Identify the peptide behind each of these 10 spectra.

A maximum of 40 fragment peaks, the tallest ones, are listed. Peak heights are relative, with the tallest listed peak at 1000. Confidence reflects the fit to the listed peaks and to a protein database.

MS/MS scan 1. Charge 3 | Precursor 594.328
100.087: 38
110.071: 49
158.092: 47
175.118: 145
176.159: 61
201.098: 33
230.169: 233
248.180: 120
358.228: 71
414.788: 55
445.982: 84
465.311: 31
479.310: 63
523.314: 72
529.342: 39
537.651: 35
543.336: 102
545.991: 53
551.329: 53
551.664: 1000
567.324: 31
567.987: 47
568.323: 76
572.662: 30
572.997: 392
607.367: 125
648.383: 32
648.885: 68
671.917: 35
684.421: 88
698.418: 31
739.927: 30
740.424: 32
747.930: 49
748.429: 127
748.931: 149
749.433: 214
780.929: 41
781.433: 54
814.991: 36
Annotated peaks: y1+ +R 175.118, b1+ +[TMT6plex]-Q 358.228, b3++ +LK[TMT6plex] 414.788, b4++ +E 479.310, b5++ +Q 543.336, b6++ +Q 607.367, y1-NH3+ 158.092, precursor-CH4SO+++ 572.997, tag ion 230.169
Proposed peptide: [TMT6plex]-QLK[TMT6plex]EQQM[Oxidation]VM[Oxidation]R - 90%
Molecular formula: C69[13C]8H135N19[15N]2O22S2
Bonds covered: 6 of 9
Residues the ladder does not order: L2-K3, M7-M9

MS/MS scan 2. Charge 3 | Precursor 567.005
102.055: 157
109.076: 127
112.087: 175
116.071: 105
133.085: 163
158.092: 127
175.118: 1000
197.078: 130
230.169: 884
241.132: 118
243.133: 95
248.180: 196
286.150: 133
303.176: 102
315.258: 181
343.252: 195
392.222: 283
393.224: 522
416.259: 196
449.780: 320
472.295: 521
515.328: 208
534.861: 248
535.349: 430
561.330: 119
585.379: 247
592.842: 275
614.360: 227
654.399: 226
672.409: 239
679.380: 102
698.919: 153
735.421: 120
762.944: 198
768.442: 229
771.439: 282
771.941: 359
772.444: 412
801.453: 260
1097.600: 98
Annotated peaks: y1+ +R 175.118, y2+ +Q 303.176, y3+ +I 416.259, y4+ +V 515.328, y7++ +LNR 449.780, y10++ +ISE 614.360, b1+ +[TMT6plex]-I 343.252, b2+ +E 472.295, b3+ +I 585.379, b4+ +S 672.409, b5+ +E 801.453, b8++ +LNR 592.842, b10++ +VI 698.919, b11++ +Q 762.944, y1-NH3+ 158.092, y2-NH3+ 286.150, y6-NH3+ 768.442, y9-NH3+ 1097.600, b4-H2O+ 654.399, a1+ 315.258, precursor-NH3+++ 561.330, int. EI 243.133, immonium E 102.055, immonium R-NH3 112.087, tag ion 230.169
Proposed peptide: [TMT6plex]-IEISELNRVIQR - 99%
Molecular formula: C71[13C]4H132N21[15N]O22
Bonds covered: 9 of 11
Residues the ladder does not order: L6-R8

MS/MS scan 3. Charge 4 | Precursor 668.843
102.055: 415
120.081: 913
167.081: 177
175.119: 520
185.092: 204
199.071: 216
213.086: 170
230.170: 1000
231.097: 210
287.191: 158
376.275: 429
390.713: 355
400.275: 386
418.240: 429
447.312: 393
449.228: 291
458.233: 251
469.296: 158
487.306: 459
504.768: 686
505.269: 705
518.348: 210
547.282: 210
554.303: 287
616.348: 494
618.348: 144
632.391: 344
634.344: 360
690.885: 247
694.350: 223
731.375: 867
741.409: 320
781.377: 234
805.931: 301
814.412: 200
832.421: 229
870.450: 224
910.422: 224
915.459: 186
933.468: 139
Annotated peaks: y1+ +R 175.119, y4+ +GSV 418.240, y5+ +E 547.282, y6+ +F 694.350, y7+ +S 781.377, y8+ +E 910.422, y9++ +K[TMT6plex] 634.344, y10++ +L 690.885, y11++ +T 741.409, y12++ +E 805.931, y13++ +E 870.450, b1+ +[TMT6plex]-G 287.191, b2+ +L 400.275, b3+ +S 487.306, b4+ +E 616.348, b5+ +D 731.375, b6+ +T 832.421, b7+ +T 933.468, b3-H2O+ 469.296, b6-H2O+ 814.412, b7-H2O+ 915.459, int. TE-H2O 213.086, int. TE 231.097, immonium E 102.055, immonium F 120.081, tag ion 230.170
Proposed peptide: [TMT6plex]-GLSEDTTEETLK[TMT6plex]ESFEGSVR - 99%
Molecular formula: C108[13C]8H188N26[15N]2O43
Bonds covered: 17 of 19
From protein: Nucleolin (Ncl, P09405)
Residues the ladder does not order: G17-V19

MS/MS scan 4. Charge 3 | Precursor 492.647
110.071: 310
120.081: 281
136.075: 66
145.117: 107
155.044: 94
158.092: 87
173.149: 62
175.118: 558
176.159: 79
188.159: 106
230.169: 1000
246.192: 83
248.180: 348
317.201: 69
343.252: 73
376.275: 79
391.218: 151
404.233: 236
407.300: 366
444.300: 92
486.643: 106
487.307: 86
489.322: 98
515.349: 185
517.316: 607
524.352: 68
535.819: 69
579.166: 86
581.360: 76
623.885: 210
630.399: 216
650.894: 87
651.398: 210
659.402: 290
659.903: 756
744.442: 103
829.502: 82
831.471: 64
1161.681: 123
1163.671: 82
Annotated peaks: y1+ +R 175.118, b1+ +[TMT6plex]-S 317.201, b2+ +S 404.233, b3+ +L 517.316, b4+ +I 630.399, b5+ +N 744.442, b6+ +S 831.471, y1-NH3+ 158.092, y2-NH3+ 515.349, y5-NH3+ 829.502, a3+ 489.322, precursor-H2O+++ 486.643, tag ion 230.169
Proposed peptide: [TMT6plex]-SSLINSLK[TMT6plex]R - 99%
Molecular formula: C59[13C]8H120N16[15N]2O18
Bonds covered: 7 of 8
From protein: Guanine nucleotide-binding protein-like 3-like protein (Gnl3l, Q6PGG6)
Residues the ladder does not order: L7-K8

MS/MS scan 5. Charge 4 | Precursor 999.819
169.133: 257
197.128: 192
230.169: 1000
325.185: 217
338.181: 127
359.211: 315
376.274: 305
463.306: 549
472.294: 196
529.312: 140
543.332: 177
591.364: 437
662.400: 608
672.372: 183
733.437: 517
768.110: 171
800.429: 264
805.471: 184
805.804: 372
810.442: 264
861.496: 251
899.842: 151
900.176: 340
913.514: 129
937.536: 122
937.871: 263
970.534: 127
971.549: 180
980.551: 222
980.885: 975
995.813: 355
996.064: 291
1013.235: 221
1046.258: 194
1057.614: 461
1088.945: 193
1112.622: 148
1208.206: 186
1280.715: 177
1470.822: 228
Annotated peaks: y1+ +K[TMT6plex] 376.274, y2+ +S 463.306, y3+ +Q 591.364, y4+ +A 662.400, y5+ +A 733.437, y6+ +Q 861.496, y8+ +PV 1057.614, y8++ 529.312, b1+ +[TMT6plex]-E 359.211, b2+ +L 472.294, b3+ +A 543.332, b4+ +E 672.372, b5+ +Q 800.429, b6+ +L 913.514, b7+ +G 970.534, b16+++ 805.471, b19+++ +PGE 899.842, b20+++ +L 937.536, b21+++ +E 980.551, int. PV-CO 169.133, int. PV 197.128, int. PVQ 325.185, tag ion 230.169, b16+++ M+1 805.804, b19+++ M+1 900.176, b20+++ M+1 937.871
Proposed peptide: [TMT6plex]-ELAEQLGLSTGEK[TMT6plex]EK[TMT6plex]LPGELEPVQAAQSK[TMT6plex] - 99%
Molecular formula: C165[13C]16H303N39[15N]4O56
Bonds covered: 17 of 28
From protein: Eukaryotic translation initiation factor 3 subunit G (Eif3g, Q9Z1D1)
Residues the ladder does not order: L8-L16, P17-E19, P22-V23

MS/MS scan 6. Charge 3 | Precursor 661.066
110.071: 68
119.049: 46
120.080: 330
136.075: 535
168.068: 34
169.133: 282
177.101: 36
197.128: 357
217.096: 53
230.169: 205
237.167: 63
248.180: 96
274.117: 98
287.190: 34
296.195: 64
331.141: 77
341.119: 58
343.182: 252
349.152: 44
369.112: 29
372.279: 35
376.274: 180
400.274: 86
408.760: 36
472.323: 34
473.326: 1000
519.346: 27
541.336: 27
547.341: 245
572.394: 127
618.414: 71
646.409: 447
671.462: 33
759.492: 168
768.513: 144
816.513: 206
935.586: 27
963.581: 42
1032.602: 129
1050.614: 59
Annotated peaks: y1+ +K[TMT6plex] 376.274, y2+ +P 473.326, y2++ 237.167, y3+ +V 572.394, y4+ +V 671.462, y5+ +P 768.513, b1+ +[TMT6plex]-G 287.190, b2+ +I 400.274, b3+ +F 547.341, b4+ +V 646.409, b5+ +I 759.492, b6+ +G 816.513, b7+ +F 963.581, b8+ +S 1050.614, b8-H2O+ 1032.602, a2+ 372.279, a3+ 519.346, a4+ 618.414, a7+ 935.586, int. PV-CO 169.133, int. PV 197.128, int. PVV 296.195, immonium F 120.080, immonium Y 136.075, tag ion 230.169
Proposed peptide: [TMT6plex]-GIFVIGFSYPVVPK[TMT6plex] - 99%
Molecular formula: C93[13C]8H155N17[15N]2O21
Bonds covered: 13 of 13
From protein: 2-amino-3-ketobutyrate coenzyme A ligase, mitochondrial (Gcat, O88986)
Residues the ladder does not order: none

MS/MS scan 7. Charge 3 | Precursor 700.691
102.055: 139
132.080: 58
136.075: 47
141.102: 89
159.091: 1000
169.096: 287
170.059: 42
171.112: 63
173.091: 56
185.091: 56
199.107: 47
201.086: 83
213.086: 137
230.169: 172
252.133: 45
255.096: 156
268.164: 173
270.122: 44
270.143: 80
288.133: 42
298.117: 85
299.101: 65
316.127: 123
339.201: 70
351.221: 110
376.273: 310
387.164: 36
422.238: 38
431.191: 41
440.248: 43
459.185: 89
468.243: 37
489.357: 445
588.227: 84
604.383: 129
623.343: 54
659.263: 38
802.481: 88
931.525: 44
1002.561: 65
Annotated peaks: y1+ +K[TMT6plex] 376.273, y2+ +I 489.357, y3+ +D 604.383, y4++ +P 351.221, y5+ +T 802.481, y6+ +E 931.525, y7+ +A 1002.561, b3+ +[Acetyl]-TEW 459.185, b4+ +E 588.227, b5+ +A 659.263, b2-H2O+ 255.096, a3+ 431.191, int. PA-CO 141.102, int. PA 169.096, int. AV 171.112, int. AT 173.091, int. PD-CO 185.091, int. TP 199.107, int. EA 201.086, int. PD 213.086, int. ATP-H2O 252.133, int. PAV 268.164, int. ATP 270.143, int. EW-CO 288.133, int. EW-H2O 298.117, int. EW 316.127, int. PAVA 339.201, int. WEA 387.164, int. PAVAE 468.243, immonium E 102.055, immonium W 159.091, tag ion 230.169
Proposed peptide: [Acetyl]-TEWEAATPAVAETPDIK[TMT6plex] - 99%
Molecular formula: C91[13C]4H147N20[15N]O32
Bonds covered: 10 of 16
From protein: Small ribosomal subunit protein uS7 (Rps5, P97461)
Residues the ladder does not order: T1-W3, A6-V10

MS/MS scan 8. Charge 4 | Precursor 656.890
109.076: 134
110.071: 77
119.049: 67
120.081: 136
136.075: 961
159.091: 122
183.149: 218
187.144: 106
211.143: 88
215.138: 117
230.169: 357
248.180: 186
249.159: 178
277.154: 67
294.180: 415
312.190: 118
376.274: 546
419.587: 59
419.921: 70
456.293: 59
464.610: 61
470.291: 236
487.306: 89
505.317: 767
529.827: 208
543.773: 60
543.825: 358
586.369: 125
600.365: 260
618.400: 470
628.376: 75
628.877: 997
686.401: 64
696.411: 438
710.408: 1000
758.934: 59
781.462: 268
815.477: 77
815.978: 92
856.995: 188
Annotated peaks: y1+ +K[TMT6plex] 376.274, y2+ +E 505.317, y3+ +L 618.400, y4+ +Y 781.462, b4++ 470.291, b5++ +F 543.825, b6++ +I 600.365, b7++ +G 628.877, b7+++ 419.587, b8++ +Y 710.408, b9++ +P 758.934, b10++ +I 815.477, y2-H2O+ 487.306, b11-H2O++ 856.995, int. PI-CO 183.149, int. IT-CO 187.144, int. PI 211.143, int. IT 215.138, int. LY-CO 249.159, int. LY 277.154, int. PIT-H2O 294.180, int. PIT 312.190, immonium H 110.071, immonium F 120.081, immonium Y 136.075, tag ion 230.169, b7+++ M+1 419.921, b10++ M+1 815.978
Proposed peptide: [TMT6plex]-K[TMT6plex]HSQFIGYPITLYLEK[TMT6plex] - 99%
Molecular formula: C117[13C]12H201N24[15N]3O30
Bonds covered: 11 of 15
From protein: Heat shock protein HSP 90-beta (Hsp90ab1, P11499)
Residues the ladder does not order: K1-Q4, T11-L12

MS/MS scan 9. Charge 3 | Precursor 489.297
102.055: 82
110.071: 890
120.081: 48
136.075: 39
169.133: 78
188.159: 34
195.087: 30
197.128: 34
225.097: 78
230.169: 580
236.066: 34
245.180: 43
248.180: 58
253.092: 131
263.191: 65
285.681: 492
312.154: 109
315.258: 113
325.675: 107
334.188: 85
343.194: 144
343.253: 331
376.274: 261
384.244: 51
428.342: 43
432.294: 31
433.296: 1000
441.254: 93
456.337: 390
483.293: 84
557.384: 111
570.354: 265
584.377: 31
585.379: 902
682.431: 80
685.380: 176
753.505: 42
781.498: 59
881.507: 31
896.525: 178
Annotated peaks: y1+ +K[TMT6plex] 376.274, y2+ +G 433.296, y3+ +H 570.354, y3++ 285.681, y4+ +D 685.380, y4++ 343.194, y6+ +PV 881.507, y6++ 441.254, b1+ +[TMT6plex]-L 343.253, b2+ +L 456.337, b3+ +E 585.379, b4+ +P 682.431, b5+ +V 781.498, b6+ +D 896.525, y4-H2O++ 334.188, a1+ 315.258, a2+ 428.342, a3+ 557.384, a5+ 753.505, precursor-H2O+++ 483.293, int. PV-CO 169.133, int. HG 195.087, int. PV 197.128, int. DH-CO 225.097, int. DH 253.092, int. PVD 312.154, immonium E 102.055, immonium H 110.071, tag ion 230.169
Proposed peptide: [TMT6plex]-LLEPVDHGK[TMT6plex] - 99%
Molecular formula: C61[13C]8H114N14[15N]2O18
Bonds covered: 8 of 8
From protein: Probable ATP-dependent RNA helicase DDX46 (Ddx46, Q569Z5)
Residues the ladder does not order: none

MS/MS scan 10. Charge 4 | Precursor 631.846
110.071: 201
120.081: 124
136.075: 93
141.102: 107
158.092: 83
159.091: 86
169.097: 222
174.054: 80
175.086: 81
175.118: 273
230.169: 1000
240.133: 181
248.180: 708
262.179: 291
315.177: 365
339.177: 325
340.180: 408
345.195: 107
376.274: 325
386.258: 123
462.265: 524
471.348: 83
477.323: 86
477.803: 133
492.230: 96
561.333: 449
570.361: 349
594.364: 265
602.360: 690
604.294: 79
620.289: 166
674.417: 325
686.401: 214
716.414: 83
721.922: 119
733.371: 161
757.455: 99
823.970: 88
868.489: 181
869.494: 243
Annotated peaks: y1+ +R 175.118, y4+ +SSL 462.265, y5+ +V 561.333, y6+ +L 674.417, b1+ +[TMT6plex]-D 345.195, b2+ +M[Oxidation] 492.230, b4+ +AG 620.289, b5+ +L 733.371, b7++ +LK[TMT6plex] 602.360, b9++ +PA 686.401, b10++ +A 721.922, y1-NH3+ 158.092, y7-CH4SO+ 757.455, y11-NH3++ 604.294, int. PAA 240.133, tag ion 230.169
Proposed peptide: [TMT6plex]-DM[Oxidation]AGLLK[TMT6plex]PAAC[Carbamidomethyl]TM[Oxidation]LVSSLR - 99%
Molecular formula: C102[13C]8H192N26[15N]2O32S3
Bonds covered: 11 of 18
Residues the ladder does not order: A3-G4, L6-K7, P8-A9, C11-M13, S16-L18

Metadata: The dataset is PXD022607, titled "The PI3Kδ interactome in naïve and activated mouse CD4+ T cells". Sample source (organism): Mus musculus. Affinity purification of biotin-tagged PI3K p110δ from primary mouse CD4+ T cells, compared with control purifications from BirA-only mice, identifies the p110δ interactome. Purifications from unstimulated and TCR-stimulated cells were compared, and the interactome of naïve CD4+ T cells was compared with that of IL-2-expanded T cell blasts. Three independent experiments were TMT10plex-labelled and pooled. Recorded for this sample: material: CD4+ T cell blasts; extract: streptavidin affinity purification; mixed: p110δ-AviTag vs control pull-down, unstimulated vs TCR-stimulated. Digestion of the proteins employed trypsin. Setup: Q Exactive Plus, HCD.